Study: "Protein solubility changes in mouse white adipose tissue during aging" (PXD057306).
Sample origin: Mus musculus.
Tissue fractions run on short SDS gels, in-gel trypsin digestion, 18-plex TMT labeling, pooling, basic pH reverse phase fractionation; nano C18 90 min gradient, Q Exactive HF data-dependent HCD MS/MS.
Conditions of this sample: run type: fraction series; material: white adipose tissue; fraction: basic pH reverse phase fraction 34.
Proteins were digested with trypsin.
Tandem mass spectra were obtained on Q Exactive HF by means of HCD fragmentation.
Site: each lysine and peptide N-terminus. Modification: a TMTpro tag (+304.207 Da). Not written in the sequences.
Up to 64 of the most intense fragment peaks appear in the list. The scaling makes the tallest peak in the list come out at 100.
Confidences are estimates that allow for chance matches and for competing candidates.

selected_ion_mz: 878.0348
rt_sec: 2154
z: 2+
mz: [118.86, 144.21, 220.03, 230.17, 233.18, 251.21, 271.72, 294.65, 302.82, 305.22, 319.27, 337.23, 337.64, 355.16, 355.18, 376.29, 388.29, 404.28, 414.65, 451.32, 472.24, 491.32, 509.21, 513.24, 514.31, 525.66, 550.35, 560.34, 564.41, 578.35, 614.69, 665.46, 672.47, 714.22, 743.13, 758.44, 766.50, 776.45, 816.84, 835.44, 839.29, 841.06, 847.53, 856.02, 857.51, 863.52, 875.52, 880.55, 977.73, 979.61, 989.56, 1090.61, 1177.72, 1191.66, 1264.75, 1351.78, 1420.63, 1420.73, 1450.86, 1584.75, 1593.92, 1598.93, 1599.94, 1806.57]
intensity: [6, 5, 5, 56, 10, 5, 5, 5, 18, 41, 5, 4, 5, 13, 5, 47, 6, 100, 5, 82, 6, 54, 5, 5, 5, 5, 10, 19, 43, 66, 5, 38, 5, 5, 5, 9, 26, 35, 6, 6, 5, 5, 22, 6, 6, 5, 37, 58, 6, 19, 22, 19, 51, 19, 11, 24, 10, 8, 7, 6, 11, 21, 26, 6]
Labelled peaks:
y1 451.32
y2 564.41
y3 665.46
y4 766.50
y5 880.55
y6 979.61
y8 1177.72
y9 1264.75
y10 1351.78
b1 404.28
b2 491.32
b3 578.35
b5 776.45
b6 875.52
b7 989.56
b8 1090.61
b9 1191.66
y5-NH3 863.52
b3-H2O 560.34
b5-H2O 758.44
b6-H2O 857.51
a1 376.29
a3 550.35
a6 847.53
whole tag 305.22
Sequence: VSSPTVNTTLK - very high
Modifications: only the fixed ones
Calculated monoisotopic mass: 1754.0435 Da
Mass error: +6.6 ppm
Intensity explained: 72%
Backbone bonds with an ion: 9 of 10
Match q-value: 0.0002
Protein: Kinesin light chain 4 (Klc4, Q9DBS5)
Taxon: Mus musculus